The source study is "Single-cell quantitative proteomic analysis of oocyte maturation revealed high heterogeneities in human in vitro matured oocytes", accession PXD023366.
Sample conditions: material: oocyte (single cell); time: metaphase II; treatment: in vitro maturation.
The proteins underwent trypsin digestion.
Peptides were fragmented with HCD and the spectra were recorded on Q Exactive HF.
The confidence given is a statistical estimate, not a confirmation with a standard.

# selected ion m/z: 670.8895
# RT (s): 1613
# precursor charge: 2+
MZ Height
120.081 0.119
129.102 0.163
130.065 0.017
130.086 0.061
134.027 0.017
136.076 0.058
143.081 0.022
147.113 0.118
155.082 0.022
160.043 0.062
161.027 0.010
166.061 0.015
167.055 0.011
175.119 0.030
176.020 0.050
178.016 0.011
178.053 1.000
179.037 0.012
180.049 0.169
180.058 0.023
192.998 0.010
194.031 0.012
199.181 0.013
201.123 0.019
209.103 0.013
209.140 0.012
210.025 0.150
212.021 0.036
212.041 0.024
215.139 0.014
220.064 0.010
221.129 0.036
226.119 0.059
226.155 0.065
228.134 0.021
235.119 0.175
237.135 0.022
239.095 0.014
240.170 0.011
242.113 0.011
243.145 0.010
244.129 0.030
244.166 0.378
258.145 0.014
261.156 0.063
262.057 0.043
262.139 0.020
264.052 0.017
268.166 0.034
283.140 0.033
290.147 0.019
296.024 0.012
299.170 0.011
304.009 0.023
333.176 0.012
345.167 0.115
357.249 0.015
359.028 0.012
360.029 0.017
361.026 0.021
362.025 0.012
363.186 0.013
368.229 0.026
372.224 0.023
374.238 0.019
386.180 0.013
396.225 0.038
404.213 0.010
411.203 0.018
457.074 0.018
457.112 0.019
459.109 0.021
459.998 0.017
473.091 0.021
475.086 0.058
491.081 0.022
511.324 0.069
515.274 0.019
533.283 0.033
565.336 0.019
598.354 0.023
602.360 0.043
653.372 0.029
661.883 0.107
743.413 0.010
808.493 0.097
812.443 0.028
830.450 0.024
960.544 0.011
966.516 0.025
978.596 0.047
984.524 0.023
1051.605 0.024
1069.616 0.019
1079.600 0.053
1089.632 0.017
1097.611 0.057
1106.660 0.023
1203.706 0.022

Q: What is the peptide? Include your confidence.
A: HPQGLPLSPGLPK, very strong

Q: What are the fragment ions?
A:
147.113	y1
244.166	y2
357.249	y3
511.324	y5
598.354	y6
808.493	y8
978.596	y10
1106.660	y11
1203.706	y12
602.360	y12^2+
235.119	b2
533.283	b5
743.413	b7
830.450	b8
984.524	b10
1097.611	b11
129.102	y1-18
130.086	y1-17
226.155	y2-18
1089.632	y11-17
345.167	b3-18
515.274	b5-18
812.443	b8-18
966.516	b10-18
1079.600	b11-18
1069.616	a11
661.883	prec-18^2+
242.113	int SPG
268.166	int GLP
283.140	int PQG
299.170	int QGL
396.225	int PQGL
565.336	int PLSPGL